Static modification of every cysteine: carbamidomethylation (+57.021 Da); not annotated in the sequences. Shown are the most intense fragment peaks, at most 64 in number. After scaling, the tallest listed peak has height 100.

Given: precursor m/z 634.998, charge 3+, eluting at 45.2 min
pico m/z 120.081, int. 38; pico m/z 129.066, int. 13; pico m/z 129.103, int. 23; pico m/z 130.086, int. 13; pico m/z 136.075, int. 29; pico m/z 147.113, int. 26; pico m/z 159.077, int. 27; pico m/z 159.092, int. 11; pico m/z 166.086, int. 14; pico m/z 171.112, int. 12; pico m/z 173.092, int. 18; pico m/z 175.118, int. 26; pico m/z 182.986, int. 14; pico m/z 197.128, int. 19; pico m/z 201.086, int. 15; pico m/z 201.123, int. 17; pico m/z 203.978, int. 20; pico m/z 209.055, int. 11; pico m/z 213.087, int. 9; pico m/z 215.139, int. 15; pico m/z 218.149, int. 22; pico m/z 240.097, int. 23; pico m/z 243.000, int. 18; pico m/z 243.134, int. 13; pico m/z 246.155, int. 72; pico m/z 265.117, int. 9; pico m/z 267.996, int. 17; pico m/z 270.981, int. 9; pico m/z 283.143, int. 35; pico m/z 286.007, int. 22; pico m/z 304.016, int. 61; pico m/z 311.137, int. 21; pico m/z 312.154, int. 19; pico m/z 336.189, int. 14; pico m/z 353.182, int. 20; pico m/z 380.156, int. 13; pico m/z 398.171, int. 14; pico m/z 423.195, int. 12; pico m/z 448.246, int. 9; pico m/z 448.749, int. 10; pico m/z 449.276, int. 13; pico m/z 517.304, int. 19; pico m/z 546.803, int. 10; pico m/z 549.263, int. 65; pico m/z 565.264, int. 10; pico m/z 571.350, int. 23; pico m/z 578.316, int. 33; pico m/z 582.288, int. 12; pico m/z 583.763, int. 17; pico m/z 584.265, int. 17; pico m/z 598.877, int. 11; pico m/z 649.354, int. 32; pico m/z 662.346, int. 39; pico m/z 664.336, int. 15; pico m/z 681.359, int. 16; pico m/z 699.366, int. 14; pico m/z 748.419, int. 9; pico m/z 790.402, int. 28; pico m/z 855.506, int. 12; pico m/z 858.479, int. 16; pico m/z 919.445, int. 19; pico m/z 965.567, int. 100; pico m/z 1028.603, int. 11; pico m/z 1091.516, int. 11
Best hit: QQLETVLTAEQITSDAR
Chance of being right: 99%
Mods: none | Chemical formula: C79H135N23O31 | Calculated monoisotopic mass: 1901.9694 Da | Matched intensity: 25% | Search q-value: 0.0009 | Neutral mass: 1901.972 Da | Residues whose order the peaks leave open: Q1-V6, L7-A9, T13-D15
Peaks accounted for:
ion	m/z
y1	175.118
y2	246.155
y5	549.263
y6	662.346
y7	790.402
y8	919.445
b6	699.366
b2-17	240.097
b3-17	353.182
b5-18	582.288
b6-18	681.359

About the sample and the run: Protease used: trypsin. Measured on Q Exactive (HCD).